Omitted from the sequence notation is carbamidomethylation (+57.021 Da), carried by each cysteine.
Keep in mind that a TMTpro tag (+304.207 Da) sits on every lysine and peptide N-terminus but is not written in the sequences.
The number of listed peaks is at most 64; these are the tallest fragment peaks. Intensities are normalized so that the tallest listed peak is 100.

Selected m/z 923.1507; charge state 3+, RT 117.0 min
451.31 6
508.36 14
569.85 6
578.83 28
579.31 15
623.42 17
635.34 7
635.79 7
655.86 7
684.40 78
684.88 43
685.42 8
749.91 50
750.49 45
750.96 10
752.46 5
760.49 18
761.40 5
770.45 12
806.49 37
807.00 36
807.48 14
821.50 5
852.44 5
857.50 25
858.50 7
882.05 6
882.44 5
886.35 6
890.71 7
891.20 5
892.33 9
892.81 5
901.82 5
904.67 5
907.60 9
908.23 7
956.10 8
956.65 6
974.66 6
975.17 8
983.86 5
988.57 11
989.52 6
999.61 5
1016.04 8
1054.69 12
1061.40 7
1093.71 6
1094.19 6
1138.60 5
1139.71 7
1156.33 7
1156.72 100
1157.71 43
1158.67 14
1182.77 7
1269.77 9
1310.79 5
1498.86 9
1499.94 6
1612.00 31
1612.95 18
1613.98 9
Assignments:
y(1) +K 451.31
y(2) +G 508.36
y(3) +D 623.42
y(4) +F 770.45
y(5) +S 857.50
y(6) +M 988.57
y(8) +PA 1156.72
y(8)^2 578.83
y(9) +L 1269.77
y(9)^2 635.34
y(16)^2 1061.40
b(4) 760.49
b(5) +F 907.60
b(6) +F 1054.69
b(7) +Q 1182.77
b(8) +Q 1310.79
b(9)^2 +G 684.40
b(10) +M 1498.86
b(10)^2 749.91
b(11) +L 1612.00
b(11)^2 806.49
b(14)^2 +PAM 956.10
b(15)^2 +S 999.61
y(4)-H2O 752.46
y(8)-H2O 1138.60
y(8)-NH3 1139.71
b(4) 13C 761.40
y(5) 13C 858.50
y(6) 13C 989.52
y(8) 13C 1157.71
b(10) 13C 1499.94
b(11) 13C 1612.95
Suggested sequence: ENVIFFQQGMLPAMSFDGK (firm)
Modified residues: only the fixed ones; Formula: C114[13C]14H197N25[15N]4O34S2; Monoisotopic mass: 2766.4370 Da; Precursor mass error: -2.4 ppm; Backbone bonds with an ion: 15 of 18; Species: Macaca mulatta; Order not fixed by the main ion series: E1-V3, P12-A13

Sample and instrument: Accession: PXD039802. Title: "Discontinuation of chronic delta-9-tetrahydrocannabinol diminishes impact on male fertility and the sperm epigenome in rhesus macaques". The sample comes from Macaca mulatta. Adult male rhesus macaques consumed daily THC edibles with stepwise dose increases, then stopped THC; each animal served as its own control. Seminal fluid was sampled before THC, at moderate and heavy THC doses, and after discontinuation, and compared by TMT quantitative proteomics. Sample conditions: run type: fraction series; material: seminal fluid; mixed conditions: pre-THC, moderate THC, heavy THC and post-discontinuation samples plus pooled reference. Proteolysis was carried out with trypsin. Instrument of acquisition: Orbitrap Fusion. Low-resolution MS/MS; allow 0.5 m/z on fragment masses.